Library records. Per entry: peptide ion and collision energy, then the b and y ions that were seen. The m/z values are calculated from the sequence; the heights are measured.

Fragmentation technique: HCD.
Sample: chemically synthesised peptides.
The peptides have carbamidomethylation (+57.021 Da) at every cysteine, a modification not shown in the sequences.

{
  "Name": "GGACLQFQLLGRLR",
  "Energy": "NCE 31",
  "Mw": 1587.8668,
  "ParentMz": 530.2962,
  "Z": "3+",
  "mz": [622.385,565.843,702.401,501.814,737.919,428.280,186.087,346.118,175.119,115.050,364.250,459.202,288.203,307.708,501.326,727.494],
  "h": [100,79,77,33,16,7,6,5,4,3,3,2,1,1,1,1],
  "label": ["y10^2+","y9^2+","y11^2+","y8^2+","y12^2+","y7^2+","b3","b4","y1","b2","y6^2+","b5","y2","y5^2+","y4","y6"]
}

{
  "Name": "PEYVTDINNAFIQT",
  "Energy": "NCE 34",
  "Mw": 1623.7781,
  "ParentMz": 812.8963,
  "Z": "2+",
  "mz": [390.166,227.103,705.309,248.124,489.234,1117.516,818.393,932.436,590.282,120.066,1046.479,361.208,1264.584,508.277],
  "h": [100,91,83,55,43,31,28,25,20,18,15,12,6,2],
  "label": ["b3","b2","b6","y2","b4","b10","b7","b8","b5","y1","b9","y3","b11","y4"]
}

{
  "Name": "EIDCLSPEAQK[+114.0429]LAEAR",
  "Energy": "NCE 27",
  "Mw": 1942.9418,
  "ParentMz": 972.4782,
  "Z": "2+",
  "mz": [1226.649,1313.681,613.828,851.415,1000.553,518.192,446.236,657.344,1426.765,718.308,246.156,375.199,631.276,801.458,929.516,559.320,793.901,175.119,1129.596,1586.796],
  "h": [100,57,12,12,12,11,10,9,9,8,7,7,7,7,7,6,6,5,3,2],
  "label": ["y10","y11","y10^2+","y14^2+","y8","b4","y4","y11^2+","y12","b6","y2","y3","b5","y6","y7","y5","y13^2+","y1","y9","y13"]
}

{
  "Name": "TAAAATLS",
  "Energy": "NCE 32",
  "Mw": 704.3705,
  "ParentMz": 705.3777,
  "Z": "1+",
  "mz": [244.129,315.166,386.203,173.092,487.251,219.134,600.335,320.182],
  "h": [100,95,36,29,17,8,7,6],
  "label": ["b3","b4","b5","b2","b6","y2","b7","y3"]
}

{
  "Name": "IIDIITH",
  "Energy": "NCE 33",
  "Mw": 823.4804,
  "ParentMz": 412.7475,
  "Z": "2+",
  "mz": [156.077,257.124,598.320,342.202,370.208,711.404,227.175,483.293,455.286],
  "h": [100,99,34,25,23,10,9,9,2],
  "label": ["y1","y2","y5","b3","y3","y6","b2","y4","b4"]
}

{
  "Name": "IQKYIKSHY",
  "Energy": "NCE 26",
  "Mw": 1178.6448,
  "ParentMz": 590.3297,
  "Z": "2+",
  "mz": [938.509,242.150,810.414,499.793,469.758,533.788,647.351,182.081,319.140,406.172,533.308],
  "h": [100,64,55,45,36,27,18,9,9,9,9],
  "label": ["y7","b2","y6","b8^2+","y7^2+","y8^2+","y5","y1","y2","y3","b4"]
}

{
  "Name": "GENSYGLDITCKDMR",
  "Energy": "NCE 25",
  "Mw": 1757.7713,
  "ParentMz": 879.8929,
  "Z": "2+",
  "mz": [306.159,1208.576,1038.471,1453.626,786.861,810.360,923.444,686.323,729.839],
  "h": [100,80,60,60,40,40,40,20,20],
  "label": ["y2","y10","y8","b13","y13^2+","y6","y7","y11^2+","y12^2+"]
}

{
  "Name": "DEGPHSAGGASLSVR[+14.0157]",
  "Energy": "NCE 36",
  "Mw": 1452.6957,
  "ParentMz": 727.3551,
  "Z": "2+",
  "mz": [918.500,831.468,760.431,189.135,623.242,1055.559,605.320,536.210,576.810,528.283,703.410,302.098,669.842,879.359],
  "h": [100,60,51,28,20,20,16,13,13,11,7,5,5,5],
  "label": ["y10","y9","y8","y1","b6","y11","y13^2+","b5","y12^2+","y11^2+","y7","b3","y14^2+","b10"]
}

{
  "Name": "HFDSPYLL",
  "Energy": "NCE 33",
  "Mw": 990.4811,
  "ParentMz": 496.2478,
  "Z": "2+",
  "mz": [747.310,487.194,132.102,245.186,285.135,584.246,400.162,860.394],
  "h": [100,78,33,27,23,13,12,12],
  "label": ["b6","b4","y1","y2","b2","b5","b3","b7"]
}

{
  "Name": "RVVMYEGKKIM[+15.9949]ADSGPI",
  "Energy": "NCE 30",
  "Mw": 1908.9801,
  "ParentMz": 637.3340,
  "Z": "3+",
  "mz": [841.424,229.155,769.397,812.913,286.176,778.392,486.286,649.349,602.847,676.365,631.326,711.883,355.245,373.208,546.305,963.508,566.805,827.913,132.102,256.177,835.413],
  "h": [100,95,20,17,13,12,9,9,7,7,5,5,4,4,4,4,3,3,2,2,2],
  "label": ["b15^2+","y2","b13^2+","b14^2+","y3","b6","b4","b5","b10^2+","b11^2+","y12^2+","b12^2+","b3","y4","b9^2+","b8","y11^2+","y15^2+","y1","b2","b7"]
}

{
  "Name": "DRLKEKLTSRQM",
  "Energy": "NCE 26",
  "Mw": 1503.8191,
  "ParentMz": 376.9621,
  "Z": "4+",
  "mz": [452.597,521.250,385.730,409.910,622.298,150.058,442.272,272.135,385.219,434.218,328.866,496.763,614.362,295.184,513.314,311.652,432.242,642.357,735.382],
  "h": [100,64,50,41,32,27,27,18,18,18,14,14,14,9,9,5,5,5,5],
  "label": ["b11^3+","y4","b6^2+","b10^3+","y5","y1","b7^2+","b2","b3","y3","b8^3+","y8^2+","b10^2+","b7^3+","b4","y5^2+","y7^2+","b5","y6"]
}

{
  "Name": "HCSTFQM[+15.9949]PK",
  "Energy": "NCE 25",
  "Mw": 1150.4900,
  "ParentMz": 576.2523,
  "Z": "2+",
  "mz": [1014.438,854.408,298.097,244.166,507.723,908.339,761.304,666.328,767.376,454.673,385.129,391.201],
  "h": [100,99,83,46,41,32,14,10,10,7,6,5],
  "label": ["y8","y7","b2","y2","y8^2+","b7","b6","y5","y6","b7^2+","b3","y3"]
}